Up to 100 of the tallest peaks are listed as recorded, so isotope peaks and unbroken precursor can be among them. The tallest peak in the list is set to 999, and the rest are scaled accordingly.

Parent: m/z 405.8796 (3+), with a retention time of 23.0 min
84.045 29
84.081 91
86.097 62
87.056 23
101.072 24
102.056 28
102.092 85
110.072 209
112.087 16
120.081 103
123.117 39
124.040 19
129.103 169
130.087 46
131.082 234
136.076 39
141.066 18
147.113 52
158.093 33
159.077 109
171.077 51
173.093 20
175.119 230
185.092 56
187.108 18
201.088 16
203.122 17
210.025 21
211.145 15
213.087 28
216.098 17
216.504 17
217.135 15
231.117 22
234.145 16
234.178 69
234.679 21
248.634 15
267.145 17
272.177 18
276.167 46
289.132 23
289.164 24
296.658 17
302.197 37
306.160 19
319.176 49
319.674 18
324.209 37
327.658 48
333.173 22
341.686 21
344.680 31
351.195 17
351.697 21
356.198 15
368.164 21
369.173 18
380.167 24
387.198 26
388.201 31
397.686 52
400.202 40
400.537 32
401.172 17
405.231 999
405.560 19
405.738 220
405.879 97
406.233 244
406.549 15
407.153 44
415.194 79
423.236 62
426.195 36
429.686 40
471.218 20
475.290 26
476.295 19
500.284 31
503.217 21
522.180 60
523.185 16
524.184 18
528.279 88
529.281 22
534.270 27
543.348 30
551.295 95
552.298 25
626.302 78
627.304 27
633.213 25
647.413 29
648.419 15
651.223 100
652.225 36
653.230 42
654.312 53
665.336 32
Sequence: REELHQFTR (99%)
Elemental formula: C52H82N18O16
Calculated mass: 1214.6156 Da
Error: +1.1 ppm
Bonds covered: 6 of 8
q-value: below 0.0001
Protein: Hypothetcal protein (Esi_0155_0013, D8LFZ3)
Order not fixed by the main ion series: R1-E3
Assigned peaks: 84.05 = Imm-E-H2O | 86.10 = Imm-L/I | 101.07 = Imm-Q | 102.06 = Imm-E | 110.07 = Imm-H | 112.09 = Imm-R-NH3 | 120.08 = Imm-F | 158.09 = y1-NH3 | 175.12 = y1 | 267.15 = y4-H2O 2+ | 276.17 = y2 | 333.17 = b5 2+ | 344.68 = y5 2+ | 387.20 = a3 | 400.20 = parent-NH3 3+ | 400.54 = parent-NH3 3+ isotope | 405.88 = parent 3+ | 415.19 = b3 | 423.24 = y3 | 500.28 = a4 | 528.28 = b4 | 529.28 = b4 isotope | 534.27 = y4-NH3 | 551.30 = y4 | 552.30 = y4 isotope | 665.34 = b5

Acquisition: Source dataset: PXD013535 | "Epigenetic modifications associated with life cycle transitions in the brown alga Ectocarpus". The sample was obtained from Ectocarpus siliculosus. The study surveys histone post-translational modifications in the brown alga Ectocarpus by mass spectrometry of gel-purified histones. It combines this census with ChIP-seq and RNA-seq of sporophyte and gametophyte generations to relate histone marks to generation-biased gene expression. The deposited runs are identification runs. Recorded for this sample: strain: Ec32; material: histones from isolated nuclei; extract: acid-extracted histones, SDS-PAGE gel band, protease digest. Digestion was done with trypsin. Fragmentation: HCD; instrument: Q Exactive HF-X.